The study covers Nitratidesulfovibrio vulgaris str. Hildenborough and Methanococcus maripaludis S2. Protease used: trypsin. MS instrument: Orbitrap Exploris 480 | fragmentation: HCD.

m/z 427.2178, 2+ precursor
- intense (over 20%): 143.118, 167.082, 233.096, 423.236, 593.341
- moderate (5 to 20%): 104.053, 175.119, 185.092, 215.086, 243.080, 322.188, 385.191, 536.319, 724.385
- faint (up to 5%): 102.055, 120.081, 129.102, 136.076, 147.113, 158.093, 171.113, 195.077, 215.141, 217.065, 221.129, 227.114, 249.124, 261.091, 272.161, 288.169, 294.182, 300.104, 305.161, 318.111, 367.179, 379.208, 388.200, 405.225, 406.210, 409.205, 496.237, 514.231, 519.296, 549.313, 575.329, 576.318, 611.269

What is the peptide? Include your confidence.
EMGITFR [0.99]

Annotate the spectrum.
a1 at 102.055 | imm M at 104.053 | imm F at 120.081 | internal GI-CO at 143.118 | y1-NH3 at 158.093 | internal GI at 171.113 | y1 at 175.119 | internal IT at 215.141 | internal TF-CO at 221.129 | a2 at 233.096 | b2-H2O at 243.080 | internal TF at 249.124 | b2 at 261.091 | internal GIT at 272.161 | y5-H2O^2 at 288.169 | b3-H2O at 300.104 | y2-NH3 at 305.161 | b3 at 318.111 | y2 at 322.188 | y3-H2O at 405.225 | y3-NH3 at 406.210 | y3 at 423.236 | b5-H2O at 514.231 | y4-NH3 at 519.296 | y4 at 536.319 | y5-H2O at 575.329 | y5-NH3 at 576.318 | y5 at 593.341 | y6 at 724.385

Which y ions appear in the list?
y1, y2, y3, y4, y5 and y6.